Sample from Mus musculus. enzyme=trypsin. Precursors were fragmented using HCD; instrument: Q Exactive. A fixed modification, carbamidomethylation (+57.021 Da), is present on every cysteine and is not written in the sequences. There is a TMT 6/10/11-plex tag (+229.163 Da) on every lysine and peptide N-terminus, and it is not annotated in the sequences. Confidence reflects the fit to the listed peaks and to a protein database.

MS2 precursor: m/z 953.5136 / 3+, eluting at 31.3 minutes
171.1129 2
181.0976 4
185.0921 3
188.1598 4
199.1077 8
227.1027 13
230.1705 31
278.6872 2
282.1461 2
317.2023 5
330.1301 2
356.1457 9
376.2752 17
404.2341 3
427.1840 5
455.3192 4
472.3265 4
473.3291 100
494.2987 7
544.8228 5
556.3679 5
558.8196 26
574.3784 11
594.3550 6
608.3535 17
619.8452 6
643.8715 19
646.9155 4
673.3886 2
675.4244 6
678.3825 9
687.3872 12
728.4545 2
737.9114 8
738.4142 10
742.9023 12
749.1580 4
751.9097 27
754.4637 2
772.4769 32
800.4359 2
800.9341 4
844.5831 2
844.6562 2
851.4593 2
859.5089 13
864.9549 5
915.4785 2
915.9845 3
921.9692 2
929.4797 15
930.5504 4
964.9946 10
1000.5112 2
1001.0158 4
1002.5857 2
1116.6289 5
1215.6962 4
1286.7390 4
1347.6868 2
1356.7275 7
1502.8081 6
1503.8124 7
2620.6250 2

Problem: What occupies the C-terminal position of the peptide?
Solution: Lysine, i.e. K.

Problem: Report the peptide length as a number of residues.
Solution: The peptide is 21 residues long.

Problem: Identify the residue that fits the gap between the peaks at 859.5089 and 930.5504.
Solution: Between the peaks lies a gap of 71.0415, matching alanine (A), for which the residue mass is 71.0371.

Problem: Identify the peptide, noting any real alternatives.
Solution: SSPKEEVASEPEEAASPTTPK
Confidence: firm

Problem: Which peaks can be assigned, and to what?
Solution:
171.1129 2 internal VA
181.0976 4 internal PT-18
185.0921 3 internal SP
188.1598 4 unassigned
199.1077 8 internal PT
227.1027 13 internal EP
230.1705 31 intact tag
278.6872 2 y3-18(2+)
282.1461 2 unassigned
317.2023 5 b1
330.1301 2 internal EEA
356.1457 9 internal EPE
376.2752 17 y1
404.2341 3 b2
427.1840 5 internal PEEA
455.3192 4 y2-18
472.3265 4 unassigned
473.3291 100 y2
494.2987 7 b5(2+)
544.8228 5 unassigned
556.3679 5 y3-18
558.8196 26 b6(2+)
574.3784 11 y3
594.3550 6 unassigned
608.3535 17 b7(2+)
619.8452 6 unassigned
643.8715 19 b8(2+)
646.9155 4 unassigned
673.3886 2 unassigned
675.4244 6 y4
678.3825 9 b9-18(2+)
687.3872 12 b9(2+)
728.4545 2 unassigned
737.9114 8 unassigned
738.4142 10 unassigned
742.9023 12 b10-18(2+)
749.1580 4 unassigned
751.9097 27 b10(2+)
754.4637 2 y5-18
772.4769 32 y5
800.4359 2 b11(2+)
800.9341 4 b11(2+) iso1
844.5831 2 unassigned
844.6562 2 unassigned
851.4593 2 unassigned
859.5089 13 y6
864.9549 5 b12(2+)
915.4785 2 unassigned
915.9845 3 unassigned
921.9692 2 unassigned
929.4797 15 b13(2+)
930.5504 4 y7
964.9946 10 b14(2+)
1000.5112 2 b15(2+)
1001.0158 4 b15(2+) iso1
1002.5857 2 unassigned
1116.6289 5 b6
1215.6962 4 b7
1286.7390 4 b8
1347.6868 2 unassigned
1356.7275 7 y11
1502.8081 6 b10
1503.8124 7 b10 iso1
2620.6250 2 unassigned

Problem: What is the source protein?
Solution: Nucleolar protein 56 (Nop56, Q9D6Z1), residues 528 to 548.

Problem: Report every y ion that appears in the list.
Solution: y1, y2, y3, y4, y5, y6, y7 and y11.